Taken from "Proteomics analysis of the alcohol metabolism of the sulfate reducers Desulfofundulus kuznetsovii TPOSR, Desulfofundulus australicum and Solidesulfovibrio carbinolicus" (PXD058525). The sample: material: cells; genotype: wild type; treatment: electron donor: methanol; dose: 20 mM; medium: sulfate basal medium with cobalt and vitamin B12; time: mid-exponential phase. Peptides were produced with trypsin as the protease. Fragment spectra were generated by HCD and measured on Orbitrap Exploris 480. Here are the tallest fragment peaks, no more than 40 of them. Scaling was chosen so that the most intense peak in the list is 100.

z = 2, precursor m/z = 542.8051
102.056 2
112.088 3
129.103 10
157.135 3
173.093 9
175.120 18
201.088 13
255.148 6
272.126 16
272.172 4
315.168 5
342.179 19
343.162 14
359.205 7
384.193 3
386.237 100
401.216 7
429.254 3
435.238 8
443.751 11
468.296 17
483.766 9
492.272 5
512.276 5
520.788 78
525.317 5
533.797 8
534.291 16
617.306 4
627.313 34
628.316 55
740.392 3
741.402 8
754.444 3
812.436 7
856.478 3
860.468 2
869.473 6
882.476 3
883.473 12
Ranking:
1. TPDFRPVPR	99%
Mods: none
Formula: C49H77N15O13
Monoisotopic mass: 1083.5825 Da
Error: +12.1 ppm
Explained intensity: 40%
Protein match: Aminodeoxyfutalosine synthase (mqnE, A0A4V0YR60)
Location: 356-364
Observed mass: 1083.596 Da
Residues the ladder does not order: F4-R5, P6-V7
Assignments:
* 112.088 = R-NH3 immonium
* 175.120 = y1
* 255.148 = y2-NH3
* 272.172 = y2
* 386.237 = y6²⁺
* 435.238 = y7-NH3²⁺
* 443.751 = y7²⁺
* 468.296 = y4
* 483.766 = y8-NH3²⁺
* 492.272 = y8²⁺
* 533.797 = p-H2O²⁺
* 534.291 = p-NH3²⁺
* 617.306 = b5
* 754.444 = y6-NH3
* 869.473 = y7-NH3
Apparently also in the isolation window: AEAAIPEPER, 2+, precursor 541.78. Ions: b2 201.088, b3 272.126, b4 343.162, y3 401.216, y5 627.313, y8 882.476